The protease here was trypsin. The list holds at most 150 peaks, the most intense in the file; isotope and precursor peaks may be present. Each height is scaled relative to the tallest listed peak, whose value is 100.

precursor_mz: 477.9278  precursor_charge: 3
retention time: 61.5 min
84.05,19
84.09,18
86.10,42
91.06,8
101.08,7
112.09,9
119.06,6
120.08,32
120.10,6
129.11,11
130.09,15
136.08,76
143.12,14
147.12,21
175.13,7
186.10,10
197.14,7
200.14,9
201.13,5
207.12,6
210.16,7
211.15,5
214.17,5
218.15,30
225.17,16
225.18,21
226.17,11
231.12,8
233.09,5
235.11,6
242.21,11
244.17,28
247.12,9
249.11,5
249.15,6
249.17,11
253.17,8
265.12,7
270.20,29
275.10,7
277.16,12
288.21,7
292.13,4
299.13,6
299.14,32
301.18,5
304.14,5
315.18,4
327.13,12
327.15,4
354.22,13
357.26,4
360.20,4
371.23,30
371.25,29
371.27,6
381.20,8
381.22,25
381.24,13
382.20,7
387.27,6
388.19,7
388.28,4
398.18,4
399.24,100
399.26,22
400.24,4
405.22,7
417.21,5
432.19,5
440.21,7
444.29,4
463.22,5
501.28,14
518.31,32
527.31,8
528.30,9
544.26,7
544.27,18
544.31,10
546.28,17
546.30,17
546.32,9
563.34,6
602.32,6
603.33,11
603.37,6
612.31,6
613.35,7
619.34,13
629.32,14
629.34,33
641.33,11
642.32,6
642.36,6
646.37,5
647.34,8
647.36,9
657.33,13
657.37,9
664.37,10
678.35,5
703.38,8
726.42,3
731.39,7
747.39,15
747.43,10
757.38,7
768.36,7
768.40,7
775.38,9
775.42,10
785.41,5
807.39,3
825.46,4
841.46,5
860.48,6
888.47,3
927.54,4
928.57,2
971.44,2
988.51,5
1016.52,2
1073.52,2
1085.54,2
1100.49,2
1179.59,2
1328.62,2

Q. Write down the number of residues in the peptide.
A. Length: 11 residues.

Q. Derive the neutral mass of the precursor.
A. Subtract 1.00728 from the m/z and multiply the result by 3: 1430.762 Da.

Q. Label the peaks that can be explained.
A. 120.08: immonium F; 130.09: y1-NH3; 147.12: y1; 200.14: y2-H2O; 201.13: y2-NH3; 218.15: y2; 242.21: a2; 253.17: b2-NH3; 270.20: b2; 315.18: b5-H2O 2+; 371.25: a3; 381.22: y3; 381.24: b3-H2O; 382.20: b3-NH3; 398.18: internal-YYA; 399.24: b3; 400.24: b3 isotope; 405.22: internal-QLY; 518.31: a4; 528.30: b4-H2O; 544.27: y4; 546.30: b4; 629.32: y10-H2O 2+; 629.34: b5-H2O; 647.34: b5; 657.37: y5; 747.43: a6; 757.38: b6-H2O; 768.40: y6-NH3; 775.42: b6; 785.41: y6; 888.47: b7; 1016.52: y8-NH3

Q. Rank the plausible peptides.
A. RLEFTQLYYAK
Conf.: confident

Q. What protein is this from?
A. Small ribosomal subunit protein uS8 (rpsH, P66621, Helicobacter pylori), residues 20 to 30.

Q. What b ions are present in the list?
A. b2, b3, b4, b5, b6 and b7.

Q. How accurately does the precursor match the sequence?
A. The mass error is +4.0 ppm, as the calculated m/z is 477.9259.

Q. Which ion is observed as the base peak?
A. m/z 399.24 is labelled b3, which refers to the first 3 residues (RLE), charge 1+.